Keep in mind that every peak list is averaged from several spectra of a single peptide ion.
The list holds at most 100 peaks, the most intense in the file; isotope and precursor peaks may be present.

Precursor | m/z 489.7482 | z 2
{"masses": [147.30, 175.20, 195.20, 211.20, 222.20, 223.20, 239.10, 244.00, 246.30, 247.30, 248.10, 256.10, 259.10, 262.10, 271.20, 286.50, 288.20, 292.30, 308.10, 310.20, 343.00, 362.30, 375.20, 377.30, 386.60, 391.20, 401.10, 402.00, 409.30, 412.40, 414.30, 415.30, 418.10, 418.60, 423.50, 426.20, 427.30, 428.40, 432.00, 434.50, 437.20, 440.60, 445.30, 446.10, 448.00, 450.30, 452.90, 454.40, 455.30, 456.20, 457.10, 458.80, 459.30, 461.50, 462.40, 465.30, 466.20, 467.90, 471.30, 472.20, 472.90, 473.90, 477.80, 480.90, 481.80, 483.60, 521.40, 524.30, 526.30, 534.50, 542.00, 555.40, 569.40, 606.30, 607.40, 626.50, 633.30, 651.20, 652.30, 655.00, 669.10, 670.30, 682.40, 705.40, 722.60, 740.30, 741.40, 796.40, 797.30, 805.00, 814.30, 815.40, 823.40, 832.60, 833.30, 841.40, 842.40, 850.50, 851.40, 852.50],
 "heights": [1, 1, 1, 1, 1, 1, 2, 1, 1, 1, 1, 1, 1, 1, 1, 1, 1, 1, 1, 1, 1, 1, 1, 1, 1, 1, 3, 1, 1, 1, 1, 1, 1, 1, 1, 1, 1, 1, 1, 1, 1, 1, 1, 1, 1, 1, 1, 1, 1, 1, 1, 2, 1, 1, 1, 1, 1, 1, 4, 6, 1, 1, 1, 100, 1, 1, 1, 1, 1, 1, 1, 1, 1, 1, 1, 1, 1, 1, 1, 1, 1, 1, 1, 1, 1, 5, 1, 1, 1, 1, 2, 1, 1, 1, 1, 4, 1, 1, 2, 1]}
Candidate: HTSETLYK
ID confidence: 0.99
Modified residues: none
Chemical formula: C43H67N11O15
Share of listed intensity explained: 66%
Backbone bonds with an ion: 2 of 7
Organism: Schizosaccharomyces pombe
Order not fixed by the main ion series: S3-K8
Annotated peaks: {"480.90": "precursor-H2O^2", "740.30": "y6", "741.40": "y6 13C", "841.40": "y7", "842.40": "y7 13C"}

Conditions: Biological source: Schizosaccharomyces pombe. Method used for fragmentation: CID. Fragments were measured at unit resolution, so match them within 0.5 m/z.